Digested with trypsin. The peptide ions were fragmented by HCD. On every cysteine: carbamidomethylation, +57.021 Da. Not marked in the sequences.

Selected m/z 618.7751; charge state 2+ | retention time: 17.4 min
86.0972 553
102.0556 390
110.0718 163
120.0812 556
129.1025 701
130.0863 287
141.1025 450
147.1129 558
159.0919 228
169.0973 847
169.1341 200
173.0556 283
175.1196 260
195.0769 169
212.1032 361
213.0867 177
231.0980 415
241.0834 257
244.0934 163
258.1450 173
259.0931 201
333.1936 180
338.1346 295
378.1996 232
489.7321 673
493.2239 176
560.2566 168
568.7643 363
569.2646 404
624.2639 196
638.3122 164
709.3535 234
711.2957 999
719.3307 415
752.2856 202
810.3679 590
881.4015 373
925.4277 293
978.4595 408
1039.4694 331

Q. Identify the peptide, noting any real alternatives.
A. EEPAVSMDSSGK (firm, 99%)

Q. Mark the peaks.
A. 102.0556 is a1, 129.1025 is y1-H2O, 130.0863 is y1-NH3, 141.1025 is int. PA-CO, 147.1129 is y1, 169.0973 is int. PA, 231.0980 is a2, 241.0834 is b2-H2O, 258.1450 is int. AVS, 259.0931 is b2, 338.1346 is b3-H2O, 378.1996 is y4, 489.7321 is y10++, 493.2239 is y5, 624.2639 is y6, 711.2957 is y7, 810.3679 is y8, 881.4015 is y9, 978.4595 is y10

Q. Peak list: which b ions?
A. b2.

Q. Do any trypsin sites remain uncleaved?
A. Missed cleavages: none.